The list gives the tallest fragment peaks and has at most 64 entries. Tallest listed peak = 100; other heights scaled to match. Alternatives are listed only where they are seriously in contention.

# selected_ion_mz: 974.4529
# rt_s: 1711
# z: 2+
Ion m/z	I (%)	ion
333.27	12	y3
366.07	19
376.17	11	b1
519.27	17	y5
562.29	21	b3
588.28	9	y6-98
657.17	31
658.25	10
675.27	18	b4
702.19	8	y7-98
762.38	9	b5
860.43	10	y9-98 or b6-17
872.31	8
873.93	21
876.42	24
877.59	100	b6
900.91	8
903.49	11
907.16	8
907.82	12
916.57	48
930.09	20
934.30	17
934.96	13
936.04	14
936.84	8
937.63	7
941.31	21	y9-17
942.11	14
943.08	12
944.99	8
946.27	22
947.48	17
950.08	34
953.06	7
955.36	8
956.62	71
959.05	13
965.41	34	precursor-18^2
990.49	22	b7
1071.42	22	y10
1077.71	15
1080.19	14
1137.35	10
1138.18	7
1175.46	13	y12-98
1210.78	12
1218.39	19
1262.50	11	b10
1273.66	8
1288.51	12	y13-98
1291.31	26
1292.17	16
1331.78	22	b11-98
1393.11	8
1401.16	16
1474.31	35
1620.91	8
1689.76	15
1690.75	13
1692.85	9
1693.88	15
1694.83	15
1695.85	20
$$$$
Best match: [TMTpro]-AGEISDLSANS[Phospho]GETGR
Match confidence: 0.95
Modified residues: a TMTpro tag on the N-terminus and phosphorylation on S11 | Chemical formula: C69[13C]7H128N21[15N]2O34P | Theoretical neutral mass: 1946.8907 Da | Mass error: +0.3 ppm | Bonds covered: 9 of 15 | Protein match: FXYD domain-containing ion transport regulator (Fxyd2, Q6ITT0) | Protein's organism: Mus musculus

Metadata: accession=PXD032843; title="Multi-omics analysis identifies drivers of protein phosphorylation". The origin of the sample is Mus musculus. The sample: strain: Collaborative Cross strains (mixed in multiplex); material: kidney; treatment: fasted 6 hours; extract: Fe-NTA phosphopeptide enrichment; multiplexed samples: male and female mice of 58 Collaborative Cross strains plus pooled reference. Digested with trypsin. The spectra were recorded with CID fragmentation. Fragments were measured at unit resolution, so match them within 0.5 m/z.